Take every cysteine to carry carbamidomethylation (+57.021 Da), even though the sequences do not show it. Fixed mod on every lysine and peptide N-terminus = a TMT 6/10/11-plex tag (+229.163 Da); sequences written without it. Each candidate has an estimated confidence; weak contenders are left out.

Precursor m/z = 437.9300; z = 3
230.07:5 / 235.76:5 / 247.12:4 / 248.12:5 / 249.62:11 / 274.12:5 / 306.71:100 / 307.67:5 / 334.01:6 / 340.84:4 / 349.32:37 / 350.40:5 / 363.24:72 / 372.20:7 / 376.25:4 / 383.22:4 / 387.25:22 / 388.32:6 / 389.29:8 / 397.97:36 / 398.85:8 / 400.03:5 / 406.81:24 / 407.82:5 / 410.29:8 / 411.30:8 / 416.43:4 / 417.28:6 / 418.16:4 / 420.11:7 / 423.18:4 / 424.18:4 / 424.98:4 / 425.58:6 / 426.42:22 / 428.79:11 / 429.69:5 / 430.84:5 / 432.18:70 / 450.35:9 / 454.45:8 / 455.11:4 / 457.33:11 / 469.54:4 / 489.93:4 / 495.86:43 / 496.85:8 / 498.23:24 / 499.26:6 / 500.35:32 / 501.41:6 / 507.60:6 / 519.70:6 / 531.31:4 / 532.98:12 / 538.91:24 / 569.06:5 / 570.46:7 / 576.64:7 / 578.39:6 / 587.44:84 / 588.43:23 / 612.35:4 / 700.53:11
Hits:
* MHNLSILVR	99%
Precursor mass error: -1.1 ppm
Measured neutral mass: 1310.768 Da
Residues whose order the peaks leave open: M1-H2, V8-R9
Identified fragments: b2²⁺ (249.62), y2 (274.12), b3²⁺ (306.71), b4²⁺ (363.24), y3 (387.25), y3 13C (388.32), b5²⁺ (406.81), prec-H2O³⁺ (432.18), b6-H2O²⁺ (454.45), b2 (498.23), b2 13C (499.26), y4 (500.35), y4 13C (501.41), y5 (587.44), y5 13C (588.43), b3 (612.35), y6 (700.53)

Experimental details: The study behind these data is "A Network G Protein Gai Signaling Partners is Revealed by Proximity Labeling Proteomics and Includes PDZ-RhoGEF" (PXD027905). Organism: Homo sapiens. The digest was prepared with trypsin. Data were collected with CID fragmentation on Orbitrap Fusion. The fragment scans are low resolution (about ±0.5 m/z).